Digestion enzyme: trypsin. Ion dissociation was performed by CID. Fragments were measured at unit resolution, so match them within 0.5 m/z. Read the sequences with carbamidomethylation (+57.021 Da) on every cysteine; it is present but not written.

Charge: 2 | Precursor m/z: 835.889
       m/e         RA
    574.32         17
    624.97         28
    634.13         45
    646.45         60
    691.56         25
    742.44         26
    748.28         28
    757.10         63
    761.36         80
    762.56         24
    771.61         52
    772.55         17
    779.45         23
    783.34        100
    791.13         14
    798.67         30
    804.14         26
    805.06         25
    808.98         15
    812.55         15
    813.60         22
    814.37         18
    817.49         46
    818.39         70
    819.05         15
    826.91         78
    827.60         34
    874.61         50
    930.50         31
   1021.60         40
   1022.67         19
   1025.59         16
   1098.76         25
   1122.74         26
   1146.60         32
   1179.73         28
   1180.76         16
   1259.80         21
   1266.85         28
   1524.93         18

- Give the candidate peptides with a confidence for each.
  SAMDSGTFIDNEKQK
Estimated confidence: firm, 99%

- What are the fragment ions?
  761.36 (y6) | 826.91 (prec-18^2) | 757.10 (y13^2) | 646.45 (y5) | 874.61 (y7) | 634.13 (y11^2) | 1021.60 (y8) | 1179.73 (y10) | 624.97 (y11-18^2) | 1266.85 (y11) | 1122.74 (y9) | 691.56 (y12^2) | 762.56 (y6+i) | 779.45 (b8-18) | 1022.67 (y8+i) | 1025.59 (b10) | 1180.76 (y10+i)

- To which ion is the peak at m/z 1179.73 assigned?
  The identity of the m/z 1179.73 peak is y10: the last 10 residues (GTFIDNEKQK), charge 1+.

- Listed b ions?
  b10.

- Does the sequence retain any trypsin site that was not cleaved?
  The number of missed sites is 1: after K13.

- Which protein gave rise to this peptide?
  Mannosyl-glycoprotein endo-beta-N-acetylglucosamidase (NWMN_1667, A0A0H3KH72), residues 86 to 100.